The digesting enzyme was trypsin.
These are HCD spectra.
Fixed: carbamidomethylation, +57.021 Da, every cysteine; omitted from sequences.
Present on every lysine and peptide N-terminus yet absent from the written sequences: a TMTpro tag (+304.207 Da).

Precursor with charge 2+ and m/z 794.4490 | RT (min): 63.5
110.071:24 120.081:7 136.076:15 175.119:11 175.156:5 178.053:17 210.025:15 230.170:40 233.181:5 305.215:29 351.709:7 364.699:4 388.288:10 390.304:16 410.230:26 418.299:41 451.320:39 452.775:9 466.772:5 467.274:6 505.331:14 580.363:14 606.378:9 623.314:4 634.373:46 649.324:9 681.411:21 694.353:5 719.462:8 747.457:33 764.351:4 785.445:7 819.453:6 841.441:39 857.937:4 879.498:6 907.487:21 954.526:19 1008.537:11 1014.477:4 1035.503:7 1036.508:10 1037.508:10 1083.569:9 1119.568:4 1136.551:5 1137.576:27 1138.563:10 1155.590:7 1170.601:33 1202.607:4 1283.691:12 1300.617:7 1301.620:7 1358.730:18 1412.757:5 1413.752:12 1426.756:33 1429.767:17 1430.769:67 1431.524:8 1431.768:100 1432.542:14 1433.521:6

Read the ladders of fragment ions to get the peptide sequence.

The precursor's neutral mass is 1586.883 Da, given m/z 794.4490 and charge 2+.

y series (read from the C-terminus; start 19.018, water plus a proton):
y1 451.320: +432.302 = K(+304.21)
y2 580.363: +129.043 = E
y3 681.411: +101.048 = T
y4 841.441: +160.030 = C(+57.02)
y5 954.526: +113.085 = L/I
y6 1083.569: +129.043 = E
y7 1170.601: +87.032 = S
Last y ion to whole peptide (MH+): 417.29 = L/I with the terminal +304.21

b-ion ladder, read starting at the N-terminus, from a single proton (1.007):
b1 418.299: +417.292 = L/I with the terminal +304.21
b2 505.331: +87.032 = S
b3 634.373: +129.042 = E
b4 747.457: +113.084 = L/I
b5 907.487: +160.030 = C(+57.02)
b6 1008.537: +101.050 = T
b7 1137.576: +129.039 = E
Remaining mass between the last b ion and MH+ - H2O: 432.30 = K(+304.21)

Assigned peptide LSEICTEK, theoretical mass 1586.883 Da. The masses do not tell L from I, so that choice is not read from the ladders.

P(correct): 99%
Fragment matches:
- 634.373: b3
- 418.299: b1
- 451.320: y1
- 841.441: y4
- 1170.601: y7
- 747.457: b4
- 305.215: cleaved tag
- 1137.576: b7
- 681.411: y3
- 907.487: b5
- 954.526: y5
- 390.304: a1
- 580.363: y2
- 505.331: b2
- 1008.537: b6
- 1083.569: y6
- 606.378: a3
- 719.462: a4
- 785.445: precursor-H2O²⁺
- 879.498: a5
- 1119.568: b7-H2O